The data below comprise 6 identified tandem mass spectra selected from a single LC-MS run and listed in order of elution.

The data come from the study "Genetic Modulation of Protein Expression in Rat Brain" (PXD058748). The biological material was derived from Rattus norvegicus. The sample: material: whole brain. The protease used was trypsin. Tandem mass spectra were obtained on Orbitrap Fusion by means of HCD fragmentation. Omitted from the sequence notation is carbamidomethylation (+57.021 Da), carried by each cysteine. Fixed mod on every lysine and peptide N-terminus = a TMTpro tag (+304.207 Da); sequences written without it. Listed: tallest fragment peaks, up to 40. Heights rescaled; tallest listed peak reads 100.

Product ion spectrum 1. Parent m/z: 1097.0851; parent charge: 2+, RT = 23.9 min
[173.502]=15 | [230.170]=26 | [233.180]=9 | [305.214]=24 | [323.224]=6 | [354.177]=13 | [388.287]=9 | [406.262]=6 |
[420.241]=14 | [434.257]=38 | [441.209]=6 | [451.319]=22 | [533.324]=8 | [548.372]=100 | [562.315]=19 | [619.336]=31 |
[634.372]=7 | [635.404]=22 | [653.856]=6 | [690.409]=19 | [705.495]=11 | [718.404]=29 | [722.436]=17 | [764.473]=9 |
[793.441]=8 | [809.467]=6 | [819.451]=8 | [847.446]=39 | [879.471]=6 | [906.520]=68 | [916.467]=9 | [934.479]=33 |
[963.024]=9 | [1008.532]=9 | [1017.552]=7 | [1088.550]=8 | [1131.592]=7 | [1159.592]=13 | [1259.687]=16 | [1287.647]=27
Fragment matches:
ion	m/z
tag ion	305.21
int PGAQ	354.18
a1	406.26
b1	434.26
y1	451.32
y2	548.37
b2	562.32
b3	619.34
y3	635.40
a4	690.41
b4	718.40
y4	722.44
y5	809.47
a5	819.45
b5	847.45
y6	906.52
b6-H2O	916.47
b6	934.48
y7-NH3	1017.55
b8	1088.55
a9	1131.59
b9	1159.59
y10	1259.69
b10	1287.65
First choice: EQGVESPGAQPSSSPK
Posterior probability: 99%

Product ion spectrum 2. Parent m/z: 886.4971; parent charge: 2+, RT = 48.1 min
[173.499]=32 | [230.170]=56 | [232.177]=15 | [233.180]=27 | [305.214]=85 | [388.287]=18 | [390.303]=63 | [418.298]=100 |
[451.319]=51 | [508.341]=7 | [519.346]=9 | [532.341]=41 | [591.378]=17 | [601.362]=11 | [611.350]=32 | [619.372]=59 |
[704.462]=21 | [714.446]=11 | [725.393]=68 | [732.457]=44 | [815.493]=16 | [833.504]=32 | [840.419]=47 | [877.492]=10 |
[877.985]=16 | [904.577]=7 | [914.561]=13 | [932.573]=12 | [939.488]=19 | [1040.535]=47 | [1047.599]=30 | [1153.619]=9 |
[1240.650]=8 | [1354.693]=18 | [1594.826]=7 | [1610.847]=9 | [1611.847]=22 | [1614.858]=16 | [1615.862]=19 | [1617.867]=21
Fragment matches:
ion	m/z
tag ion	305.21
a1	390.30
b1	418.30
y1	451.32
b2	532.34
a3	591.38
b3-H2O	601.36
y2	611.35
b3	619.37
a4	704.46
b4-H2O	714.45
y3	725.39
b4	732.46
b5-H2O	815.49
b5	833.50
y4	840.42
prec-H2O++	877.49
prec-NH3++	877.99
a6	904.58
b6-H2O	914.56
b6	932.57
y5	939.49
y6	1040.54
b7	1047.60
y7	1153.62
y8	1240.65
y9	1354.69
First choice: INSITVDNCK
Posterior probability: 99%

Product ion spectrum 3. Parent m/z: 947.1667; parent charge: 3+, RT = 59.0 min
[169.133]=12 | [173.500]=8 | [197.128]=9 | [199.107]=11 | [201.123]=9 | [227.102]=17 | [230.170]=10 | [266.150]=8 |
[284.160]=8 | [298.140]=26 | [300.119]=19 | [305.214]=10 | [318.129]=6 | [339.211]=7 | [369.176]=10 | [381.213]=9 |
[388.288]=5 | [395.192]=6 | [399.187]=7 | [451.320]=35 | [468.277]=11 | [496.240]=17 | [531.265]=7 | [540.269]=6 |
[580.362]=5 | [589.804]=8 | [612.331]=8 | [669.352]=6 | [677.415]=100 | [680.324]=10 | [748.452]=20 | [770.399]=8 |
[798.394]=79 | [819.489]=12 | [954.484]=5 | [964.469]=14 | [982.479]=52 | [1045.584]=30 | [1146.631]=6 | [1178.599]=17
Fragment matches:
ion	m/z
int PV-CO	169.13
int PV	197.13
int TP	199.11
int TV	201.12
int EP	227.10
int SPV-H2O	266.15
int SPV	284.16
int PEA	298.14
int SET-H2O	300.12
tag ion	305.21
int SET	318.13
y3++	339.21
int PEAA	369.18
int PSPV	381.21
int TPEA	399.19
y1	451.32
b1	468.28
y2	580.36
b3	612.33
b4	669.35
y3	677.42
y4	748.45
a5	770.40
b5	798.39
y5	819.49
a7	954.48
b7-H2O	964.47
b7	982.48
y7	1045.58
y8	1146.63
b9	1178.60
First choice: YGSGEPSPVSETVVTPEAAPEK
Posterior probability: 99%

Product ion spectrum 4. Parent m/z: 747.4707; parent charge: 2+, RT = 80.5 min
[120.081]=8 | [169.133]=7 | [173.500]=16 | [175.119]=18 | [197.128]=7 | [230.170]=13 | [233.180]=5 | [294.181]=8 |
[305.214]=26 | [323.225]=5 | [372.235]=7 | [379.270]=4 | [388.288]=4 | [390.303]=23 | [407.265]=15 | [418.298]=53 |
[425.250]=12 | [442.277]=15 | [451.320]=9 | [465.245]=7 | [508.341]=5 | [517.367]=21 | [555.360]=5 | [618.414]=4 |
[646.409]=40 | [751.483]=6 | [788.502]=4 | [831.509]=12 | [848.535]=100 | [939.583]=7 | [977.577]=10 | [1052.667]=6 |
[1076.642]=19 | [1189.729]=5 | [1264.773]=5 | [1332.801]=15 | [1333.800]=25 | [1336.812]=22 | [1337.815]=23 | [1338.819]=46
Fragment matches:
ion	m/z
int PV-CO	169.13
y1	175.12
int PV	197.13
int PPV	294.18
tag ion	305.21
a1	390.30
int PPVL	407.27
b1	418.30
y4-NH3	425.25
y4	442.28
b2	517.37
y5	555.36
a3	618.41
b3	646.41
y7	751.48
y8-NH3	831.51
y8	848.54
b6	939.58
y9	977.58
b7	1052.67
y10	1076.64
First choice: LVEPPVLPVAR
Posterior probability: 99%

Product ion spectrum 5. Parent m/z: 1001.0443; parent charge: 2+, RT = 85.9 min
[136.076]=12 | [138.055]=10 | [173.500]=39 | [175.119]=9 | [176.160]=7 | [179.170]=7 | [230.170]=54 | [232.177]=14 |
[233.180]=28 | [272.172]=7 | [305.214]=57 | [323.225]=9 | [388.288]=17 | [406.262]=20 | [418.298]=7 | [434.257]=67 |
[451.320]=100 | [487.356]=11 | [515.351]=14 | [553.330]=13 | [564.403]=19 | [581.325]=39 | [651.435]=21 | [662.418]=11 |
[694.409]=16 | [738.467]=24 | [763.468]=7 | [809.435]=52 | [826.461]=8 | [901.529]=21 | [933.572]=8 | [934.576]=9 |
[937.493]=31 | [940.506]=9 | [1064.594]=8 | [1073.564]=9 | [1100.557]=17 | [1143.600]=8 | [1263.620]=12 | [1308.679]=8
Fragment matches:
ion	m/z
Y immonium	136.08
tag ion	305.21
a1	406.26
b1	434.26
y1	451.32
a2	553.33
y2	564.40
b2	581.33
y3	651.44
b3	694.41
y4	738.47
b4	809.44
y5	901.53
b5	937.49
y6	1064.59
b6	1100.56
b7	1263.62
First choice: EFLDQYYSSIK
Posterior probability: 99%

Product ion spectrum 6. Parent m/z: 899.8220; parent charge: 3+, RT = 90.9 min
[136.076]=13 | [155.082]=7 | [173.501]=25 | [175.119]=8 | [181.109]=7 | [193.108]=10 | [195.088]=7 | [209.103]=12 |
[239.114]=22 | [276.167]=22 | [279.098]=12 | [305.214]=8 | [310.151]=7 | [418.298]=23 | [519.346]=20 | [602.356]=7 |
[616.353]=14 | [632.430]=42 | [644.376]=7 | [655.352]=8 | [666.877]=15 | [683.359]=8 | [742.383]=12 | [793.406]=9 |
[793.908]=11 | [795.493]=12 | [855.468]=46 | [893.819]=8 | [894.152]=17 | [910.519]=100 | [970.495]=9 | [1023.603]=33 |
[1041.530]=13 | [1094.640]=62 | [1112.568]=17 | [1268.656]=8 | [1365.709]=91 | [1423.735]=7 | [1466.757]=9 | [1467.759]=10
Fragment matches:
ion	m/z
Y immonium	136.08
int PG	155.08
y1	175.12
int AH-CO	181.11
int AH	209.10
int HT	239.11
y2	276.17
int YD	279.10
tag ion	305.21
int AHT	310.15
b1	418.30
b2	519.35
b8++	616.35
b3	632.43
y5	655.35
b9++	666.88
y13++	683.36
y6	742.38
y15-H2O++	793.41
y15-H2O++ iso1	793.91
b4	795.49
y7	855.47
prec-H2O+++	893.82
prec-NH3+++	894.15
b5	910.52
y8	970.50
b6	1023.60
y9	1041.53
b7	1094.64
y10	1112.57
y12	1268.66
y13	1365.71
y14	1466.76
y14 iso1	1467.76
First choice: LTLYDIAHTPGVAADLSHIETR
Posterior probability: 99%